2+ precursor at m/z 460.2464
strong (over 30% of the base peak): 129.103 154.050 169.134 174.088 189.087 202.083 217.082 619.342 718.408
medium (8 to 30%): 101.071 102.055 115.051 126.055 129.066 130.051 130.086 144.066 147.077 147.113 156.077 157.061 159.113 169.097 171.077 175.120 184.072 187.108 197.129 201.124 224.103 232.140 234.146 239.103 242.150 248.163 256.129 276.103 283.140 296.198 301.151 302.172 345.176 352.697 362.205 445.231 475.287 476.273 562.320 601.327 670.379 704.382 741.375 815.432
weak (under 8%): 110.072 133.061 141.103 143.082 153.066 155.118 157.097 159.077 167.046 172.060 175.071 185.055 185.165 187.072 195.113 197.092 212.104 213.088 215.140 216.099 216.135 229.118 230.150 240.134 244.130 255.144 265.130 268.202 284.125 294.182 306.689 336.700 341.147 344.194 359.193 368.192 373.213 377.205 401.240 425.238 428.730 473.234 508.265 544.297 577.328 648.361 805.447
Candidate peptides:
1. NSVGSLQSK (very high)
Elemental formula: C37H66N12O15; Mass error: +1.3 ppm; Share of listed intensity explained: 34%; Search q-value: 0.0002; Observed mass: 918.478 Da; Stretches of unproven order: none
Ion assignments: 147.11 (y1), 234.15 (y2), 362.21 (y3), 475.29 (y4), 562.32 (y5), 619.34 (y6), 718.41 (y7), 805.45 (y8), 202.08 (b2), 301.15 (b3), 129.10 (y1-H2O), 130.09 (y1-NH3), 216.14 (y2-H2O), 344.19 (y3-H2O), 345.18 (y3-NH3), 601.33 (y6-H2O), 184.07 (b2-H2O), 185.06 (b2-NH3), 283.14 (b3-H2O), 284.13 (b3-NH3), 341.15 (b4-NH3), 174.09 (a2), 244.13 (internal SVG), 101.07 (imm Q)

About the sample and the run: Protein cleavage by trypsin. Setup: Q Exactive HF, HCD.